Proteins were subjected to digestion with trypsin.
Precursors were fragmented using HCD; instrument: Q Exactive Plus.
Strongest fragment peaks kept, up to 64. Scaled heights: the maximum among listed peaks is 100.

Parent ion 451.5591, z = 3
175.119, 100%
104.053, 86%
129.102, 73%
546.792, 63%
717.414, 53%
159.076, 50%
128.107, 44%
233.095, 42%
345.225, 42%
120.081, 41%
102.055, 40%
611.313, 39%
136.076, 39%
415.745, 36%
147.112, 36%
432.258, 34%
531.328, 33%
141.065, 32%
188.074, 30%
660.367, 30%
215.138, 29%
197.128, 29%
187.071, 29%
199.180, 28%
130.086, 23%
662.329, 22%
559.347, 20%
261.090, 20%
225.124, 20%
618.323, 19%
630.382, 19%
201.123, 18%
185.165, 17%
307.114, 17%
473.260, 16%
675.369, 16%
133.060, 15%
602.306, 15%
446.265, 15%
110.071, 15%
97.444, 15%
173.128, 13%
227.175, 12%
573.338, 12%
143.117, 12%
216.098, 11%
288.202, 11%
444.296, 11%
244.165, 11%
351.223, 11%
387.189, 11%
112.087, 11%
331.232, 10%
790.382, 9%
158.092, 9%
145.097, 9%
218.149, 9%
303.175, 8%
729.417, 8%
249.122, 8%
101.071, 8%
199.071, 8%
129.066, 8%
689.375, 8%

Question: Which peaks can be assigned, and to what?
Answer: immonium E (102.06); immonium M (104.05); immonium R-NH3 (112.09); immonium F (120.08); y1-NH3 (158.09); y1 (175.12); a2 (233.10); b2 (261.09); y5^2 (351.22); int EKE (387.19); y6^2 (415.75); y3 (444.30); y7^2 (473.26); y8^2 (546.79); y4 (573.34); y9-H2O^2 (602.31); y9^2 (611.31)

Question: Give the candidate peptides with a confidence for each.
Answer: MEFDEKELRR
Reliability: near certain, 99%
Also possible: none close

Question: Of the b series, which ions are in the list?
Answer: b2.

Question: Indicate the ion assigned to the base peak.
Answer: Peak at m/z 175.119, assigned y1: the last residue (R), charge 1+.

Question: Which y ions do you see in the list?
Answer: y1, y3, y4, y5, y6, y7, y8 and y9.